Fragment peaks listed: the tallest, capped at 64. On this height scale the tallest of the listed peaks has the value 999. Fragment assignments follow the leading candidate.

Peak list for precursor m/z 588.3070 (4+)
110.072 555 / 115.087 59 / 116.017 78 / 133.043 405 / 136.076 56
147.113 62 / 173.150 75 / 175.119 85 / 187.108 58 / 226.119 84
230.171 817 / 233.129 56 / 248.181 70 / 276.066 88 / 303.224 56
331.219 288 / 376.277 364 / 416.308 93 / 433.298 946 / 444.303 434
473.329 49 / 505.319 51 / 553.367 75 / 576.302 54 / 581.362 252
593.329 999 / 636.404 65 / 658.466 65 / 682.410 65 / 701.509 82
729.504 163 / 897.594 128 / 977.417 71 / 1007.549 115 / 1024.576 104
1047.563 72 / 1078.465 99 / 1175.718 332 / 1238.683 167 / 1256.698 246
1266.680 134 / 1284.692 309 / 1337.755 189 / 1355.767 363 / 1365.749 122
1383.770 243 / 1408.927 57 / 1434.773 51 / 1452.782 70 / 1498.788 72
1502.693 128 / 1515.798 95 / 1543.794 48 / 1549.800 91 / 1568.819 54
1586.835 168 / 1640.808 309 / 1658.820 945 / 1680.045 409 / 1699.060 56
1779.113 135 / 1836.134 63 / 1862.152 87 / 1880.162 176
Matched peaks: y1 at 376.277, y2 at 433.298, y3 at 593.329, b1 at 331.219, b2 at 444.303, b3 at 581.362, b4 at 682.410, b7 at 1024.576, b9 at 1284.692, b10 at 1383.770, b11 at 1543.794, b12 at 1658.820, y3-NH3 at 576.302, b7-NH3 at 1007.549, b9-H2O at 1266.680, b10-H2O at 1365.749, b12-H2O at 1640.808, a1 at 303.224, a2 at 416.308, a3 at 553.367, a9 at 1256.698, a10 at 1355.767, a11 at 1515.798, internal C[Carbamidomethyl]D at 276.066, imm(H) at 110.072, imm(C(cam)) at 133.043, imm(Y) at 136.076, intact tag at 230.171
Suggested sequence: [TMT6plex]-TIHTGERPYVC[Carbamidomethyl]DVC[Carbamidomethyl]GK[TMT6plex] (confidence 0.99)
Formula: C95[13C]8H166N26[15N]2O30S2
Precursor mass error: +0.6 ppm
Share of listed intensity explained: 69%
Bonds covered: 12 of 15
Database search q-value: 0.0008
Protein: Zinc finger protein 62 homolog (ZFP62, Q8NB50)
Position in protein: 441-456
Neutral mass: 2349.199 Da
Order taken from the database: G5-R7, P8-Y9

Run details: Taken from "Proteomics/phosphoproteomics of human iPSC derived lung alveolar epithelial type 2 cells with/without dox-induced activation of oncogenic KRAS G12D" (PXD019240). Species: Homo sapiens. Experimental condition: strain: iPSC line with NKX2-1 GFP and SFTPC tdTomato reporters; material: iPSC-derived alveolar epithelial type 2 cells; genotype: doxycycline-inducible KRAS G12D in AAVS1; extract: whole proteome; tmt mix: doxycycline vs vehicle. Digestion enzyme: trypsin. Mass spectrometer: Q Exactive HF-X. Charge deconvolution was applied to those fragments whose charge was readable.